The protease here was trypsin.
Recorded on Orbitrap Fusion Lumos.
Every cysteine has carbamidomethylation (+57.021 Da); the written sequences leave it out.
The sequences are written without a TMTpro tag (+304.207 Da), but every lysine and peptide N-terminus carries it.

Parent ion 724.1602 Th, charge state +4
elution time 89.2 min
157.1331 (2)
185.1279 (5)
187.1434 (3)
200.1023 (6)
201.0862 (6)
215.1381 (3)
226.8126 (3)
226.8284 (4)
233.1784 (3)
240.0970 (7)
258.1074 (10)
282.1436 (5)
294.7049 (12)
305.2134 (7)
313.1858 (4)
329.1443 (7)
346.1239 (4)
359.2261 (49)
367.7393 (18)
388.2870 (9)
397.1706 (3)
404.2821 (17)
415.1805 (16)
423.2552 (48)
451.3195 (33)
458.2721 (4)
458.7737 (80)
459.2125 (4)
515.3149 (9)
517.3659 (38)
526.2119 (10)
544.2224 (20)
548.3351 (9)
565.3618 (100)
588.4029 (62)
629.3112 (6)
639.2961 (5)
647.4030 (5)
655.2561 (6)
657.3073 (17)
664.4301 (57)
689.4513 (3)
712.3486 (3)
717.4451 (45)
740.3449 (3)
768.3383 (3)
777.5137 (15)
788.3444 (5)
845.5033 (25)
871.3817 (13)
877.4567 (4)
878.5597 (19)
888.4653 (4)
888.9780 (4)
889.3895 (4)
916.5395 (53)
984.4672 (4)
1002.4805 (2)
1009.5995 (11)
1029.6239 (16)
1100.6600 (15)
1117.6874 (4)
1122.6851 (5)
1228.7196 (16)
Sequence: VLAEQALAQPTTDELMTLVNK
Reliability: 99%
Chemical formula: C115[13C]14H219N27[15N]4O40S
Precursor error: -0.4 ppm
Backbone bonds with an ion: 16 of 20
Stretches of unproven order: P10-E14
Fragment matches:
157.1331 (2) "int. LA-CO"
185.1279 (5) "int. LA"
187.1434 (3) "int. TL-CO"
200.1023 (6) "int. QA"
201.0862 (6) "int. AE"
215.1381 (3) "int. TL"
226.8126 (3) "?"
226.8284 (4) "?"
233.1784 (3) "?"
240.0970 (7) "int. EQ-H2O"
258.1074 (10) "int. EQ"
282.1436 (5) "?"
294.7049 (12) "?"
305.2134 (7) "whole tag"
313.1858 (4) "int. QAL"
329.1443 (7) "int. AEQ"
346.1239 (4) "int. TDE"
359.2261 (49) "?"
367.7393 (18) "?"
388.2870 (9) "?"
397.1706 (3) "?"
404.2821 (17) "b1"
415.1805 (16) "int. PTTD"
423.2552 (48) "?"
451.3195 (33) "y1"
458.2721 (4) "?"
458.7737 (80) "?"
459.2125 (4) "?"
515.3149 (9) "?"
517.3659 (38) "b2"
526.2119 (10) "?"
544.2224 (20) "int. PTTDE"
548.3351 (9) "y2-NH3"
565.3618 (100) "y2"
588.4029 (62) "b3"
629.3112 (6) "?"
639.2961 (5) "?"
647.4030 (5) "y3-NH3"
655.2561 (6) "?"
657.3073 (17) "int. PTTDEL"
664.4301 (57) "y3"
689.4513 (3) "a4"
712.3486 (3) "?"
717.4451 (45) "b4"
740.3449 (3) "?"
768.3383 (3) "?"
777.5137 (15) "y4"
788.3444 (5) "?"
845.5033 (25) "b5"
871.3817 (13) "?"
877.4567 (4) "?"
878.5597 (19) "y5"
888.4653 (4) "?"
888.9780 (4) "y13-NH3^2"
889.3895 (4) "?"
916.5395 (53) "b6"
984.4672 (4) "?"
1002.4805 (2) "?"
1009.5995 (11) "y6"
1029.6239 (16) "b7"
1100.6600 (15) "b8"
1117.6874 (4) "?"
1122.6851 (5) "y7"
1228.7196 (16) "b9"